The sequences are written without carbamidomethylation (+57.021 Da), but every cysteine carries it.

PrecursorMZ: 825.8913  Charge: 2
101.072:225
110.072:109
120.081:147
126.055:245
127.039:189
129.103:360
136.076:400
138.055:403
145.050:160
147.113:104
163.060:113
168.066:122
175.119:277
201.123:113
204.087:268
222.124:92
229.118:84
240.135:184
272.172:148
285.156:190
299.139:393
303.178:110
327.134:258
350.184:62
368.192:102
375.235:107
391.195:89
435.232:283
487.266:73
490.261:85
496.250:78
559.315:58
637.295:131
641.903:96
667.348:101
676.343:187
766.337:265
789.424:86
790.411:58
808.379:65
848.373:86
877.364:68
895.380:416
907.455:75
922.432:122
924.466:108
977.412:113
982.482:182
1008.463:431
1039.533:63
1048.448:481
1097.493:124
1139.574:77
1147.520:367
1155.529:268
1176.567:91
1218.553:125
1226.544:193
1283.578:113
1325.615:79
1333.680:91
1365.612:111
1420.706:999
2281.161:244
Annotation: y8 (1008.463); y7 (895.380); imm. Y (136.076); y3 (435.232); y1 (175.119); y9 (1155.529); y6 (766.337); imm. Q (101.072); b2 (240.135); y2 (272.172); imm. F (120.081); y5 (637.295); y10 (1283.578); b3 (368.192); b2-H2O (222.124); b4 (496.250); y7-H2O (877.364); b3-H2O (350.184)
Sequence: (pyro)-QKQQFLEESDYPR
Estimated confidence: 0.99
Molecular formula: C73H107N19O25 | Monoisotopic mass: 1649.7686 Da | Bond coverage: 10 of 12 | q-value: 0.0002 | From protein: Aldehyde dehydrogenase (Tb06.5F5.780, Q583M9) | Organism: Trypanosoma brucei | Neutral mass: 1649.768 Da | Order not fixed by the main ion series: Q1-K2, S9-D10

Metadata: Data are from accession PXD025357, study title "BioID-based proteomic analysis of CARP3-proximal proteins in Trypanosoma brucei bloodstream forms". The sample was obtained from Trypanosoma brucei. Recorded for this sample: material: cells; time: bloodstream form. Proteins were subjected to digestion with trypsin. Spectrometer: Q Exactive. Where isotope peaks gave a fragment's charge, it was converted to its singly charged m/z.